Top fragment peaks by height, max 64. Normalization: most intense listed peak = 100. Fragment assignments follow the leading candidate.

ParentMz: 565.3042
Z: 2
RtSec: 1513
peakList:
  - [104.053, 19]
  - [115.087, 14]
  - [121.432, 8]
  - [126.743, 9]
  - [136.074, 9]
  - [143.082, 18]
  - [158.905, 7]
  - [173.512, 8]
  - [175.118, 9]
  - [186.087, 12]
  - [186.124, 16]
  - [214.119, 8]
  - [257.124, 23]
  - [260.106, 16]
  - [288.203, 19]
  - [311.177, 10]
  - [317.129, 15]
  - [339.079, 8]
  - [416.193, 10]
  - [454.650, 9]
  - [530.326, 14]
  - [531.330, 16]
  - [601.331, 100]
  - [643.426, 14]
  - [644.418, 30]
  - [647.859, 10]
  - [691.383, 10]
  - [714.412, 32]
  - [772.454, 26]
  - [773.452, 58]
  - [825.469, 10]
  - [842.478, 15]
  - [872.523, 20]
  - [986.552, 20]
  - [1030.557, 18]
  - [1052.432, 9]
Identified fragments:
y1 +R 175.12
y2 +L 288.20
y5 +PSE 601.33
y6 +L 714.41
y7 +Q 842.48
b4 416.19
internal-GMQ 317.13
imm(M) 104.05
ID: VGMQLPSELR - very strong
Mods: none | Chemical formula: C48H84N14O15S | Calculated mass: 1128.5961 Da | Share of listed intensity explained: 34% | Backbone bonds with an ion: 5 of 9 | Precursor neutral mass: 1128.594 Da | Order taken from the database: V1-M3, P6-E8

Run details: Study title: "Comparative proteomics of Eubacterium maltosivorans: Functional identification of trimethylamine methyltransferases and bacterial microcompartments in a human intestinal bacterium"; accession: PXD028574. The biological material was derived from Eubacterium maltosivorans. Sample conditions: material: cells; medium: basal medium with 2.5 g/L peptone and 2.5 g/L yeast extract; treatment: betaine; dose: 20 mM; time: late exponential phase. The protein sample was treated with trypsin for digestion. Note that the data were acquired on Orbitrap Exploris 480 with HCD fragmentation.